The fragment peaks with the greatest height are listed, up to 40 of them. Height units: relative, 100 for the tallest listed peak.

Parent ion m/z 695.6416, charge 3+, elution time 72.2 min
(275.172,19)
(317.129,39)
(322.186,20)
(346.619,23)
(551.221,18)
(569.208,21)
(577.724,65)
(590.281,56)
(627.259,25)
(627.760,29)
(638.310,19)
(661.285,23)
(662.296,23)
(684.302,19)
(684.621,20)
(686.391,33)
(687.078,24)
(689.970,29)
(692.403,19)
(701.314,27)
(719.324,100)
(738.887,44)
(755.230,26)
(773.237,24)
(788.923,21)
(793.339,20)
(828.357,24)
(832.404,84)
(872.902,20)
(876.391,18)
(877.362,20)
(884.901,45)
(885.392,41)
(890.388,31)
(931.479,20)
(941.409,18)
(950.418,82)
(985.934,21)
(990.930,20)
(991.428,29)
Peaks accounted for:
  275.172 y3 +AGK
  590.281 y6 +EEG
  719.324 y7 +E
  832.404 y8 +I
  931.479 y9 +V
  828.357 y15++
  884.901 y16++ +L
  950.418 y17++ +M
  985.934 y18++ +A
  317.129 b3 +NAM
  577.724 b10++
  627.259 b11++ +V
  877.362 b15++
  941.409 b17++ +GA
  701.314 y7-H2O
  876.391 y16-NH3++
  689.970 prec-NH3+++
  627.760 b11++ M+1
Match: NAMLAH(ox)LYADVIEEEGAGK, carrying a calcium ion in place of two protons (+37.947 Da) at an undetermined site
Conf.: fairly confident, 90%
Measured neutral mass: 2083.903 Da

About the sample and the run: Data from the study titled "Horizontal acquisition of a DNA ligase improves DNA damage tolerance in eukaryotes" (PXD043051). Species sampled: Adineta vaga. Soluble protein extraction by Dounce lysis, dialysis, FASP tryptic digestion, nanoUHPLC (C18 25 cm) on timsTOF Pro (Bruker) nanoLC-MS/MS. Recorded for this sample: material: whole animal soluble protein extract. The sample was digested using trypsin. Spectra were acquired on timsTOF Pro.